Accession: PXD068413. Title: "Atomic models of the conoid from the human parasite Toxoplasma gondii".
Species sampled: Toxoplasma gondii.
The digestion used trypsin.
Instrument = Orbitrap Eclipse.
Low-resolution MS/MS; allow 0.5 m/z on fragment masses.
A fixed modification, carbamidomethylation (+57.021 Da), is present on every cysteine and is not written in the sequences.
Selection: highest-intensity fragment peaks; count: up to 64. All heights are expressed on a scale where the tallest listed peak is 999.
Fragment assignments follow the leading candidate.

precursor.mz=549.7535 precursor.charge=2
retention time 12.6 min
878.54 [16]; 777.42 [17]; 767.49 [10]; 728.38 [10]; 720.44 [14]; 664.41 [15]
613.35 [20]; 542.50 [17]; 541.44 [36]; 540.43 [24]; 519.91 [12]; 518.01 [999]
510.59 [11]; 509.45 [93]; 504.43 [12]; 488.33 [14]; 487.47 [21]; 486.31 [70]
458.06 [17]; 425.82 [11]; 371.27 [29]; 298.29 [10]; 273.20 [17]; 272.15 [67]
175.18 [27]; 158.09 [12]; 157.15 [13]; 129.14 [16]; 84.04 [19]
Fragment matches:
y1 175.18
y5 613.35
b3 371.27
b4 486.31
b6 720.44
b7 777.42
b4 13C 487.47
Candidates, best first: {"RVDDYAGM[+15.9949]R": 0.90}
Calculated monoisotopic mass: 1097.4924 Da | Error: +0.0 ppm | Matched intensity: 12% | Bonds covered: 5 of 8 | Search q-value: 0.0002 | Measured neutral mass: 1097.492 Da | Order taken from the database: R1-D3, Y5-A6